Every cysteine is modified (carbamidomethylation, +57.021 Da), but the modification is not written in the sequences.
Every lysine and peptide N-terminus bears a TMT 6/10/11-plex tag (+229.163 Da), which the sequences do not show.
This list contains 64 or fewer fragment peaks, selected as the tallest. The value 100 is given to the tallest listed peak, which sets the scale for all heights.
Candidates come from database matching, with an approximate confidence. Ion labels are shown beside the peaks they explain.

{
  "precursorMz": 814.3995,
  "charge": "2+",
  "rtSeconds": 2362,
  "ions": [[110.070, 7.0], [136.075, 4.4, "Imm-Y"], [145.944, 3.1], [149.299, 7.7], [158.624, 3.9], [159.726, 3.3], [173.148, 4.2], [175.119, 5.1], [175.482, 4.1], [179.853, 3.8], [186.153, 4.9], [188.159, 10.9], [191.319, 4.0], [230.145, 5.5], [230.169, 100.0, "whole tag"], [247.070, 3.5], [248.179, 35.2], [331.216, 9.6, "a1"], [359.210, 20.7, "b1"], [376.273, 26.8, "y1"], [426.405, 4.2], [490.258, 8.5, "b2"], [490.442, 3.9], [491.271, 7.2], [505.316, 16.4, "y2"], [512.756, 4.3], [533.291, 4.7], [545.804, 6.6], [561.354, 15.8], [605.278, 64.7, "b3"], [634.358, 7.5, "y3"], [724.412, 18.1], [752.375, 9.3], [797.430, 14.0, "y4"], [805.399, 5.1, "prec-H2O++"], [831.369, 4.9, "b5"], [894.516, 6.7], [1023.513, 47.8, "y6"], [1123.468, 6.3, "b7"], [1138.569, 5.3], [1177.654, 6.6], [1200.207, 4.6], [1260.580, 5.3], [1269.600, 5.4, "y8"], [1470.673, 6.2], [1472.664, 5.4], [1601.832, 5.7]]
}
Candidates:
1. EMDPEYEEK [99%]
Modified residues: only the fixed ones; Molecular formula: C65[13C]8H112N12[15N]2O25S; Share of listed intensity explained: 60%; Backbone bonds with an ion: 7 of 8; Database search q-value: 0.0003; Stretches of unproven order: P4-E5

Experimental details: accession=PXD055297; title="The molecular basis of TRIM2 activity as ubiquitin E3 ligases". Species in the dataset: Homo sapiens and Mus musculus. Recorded for this sample: method: TMT isobaric labelling, high pH reversed-phase fractionation, nanoLC-MS/MS DDA; fraction: fraction 3. Digest: trypsin. Fragmentation technique: HCD.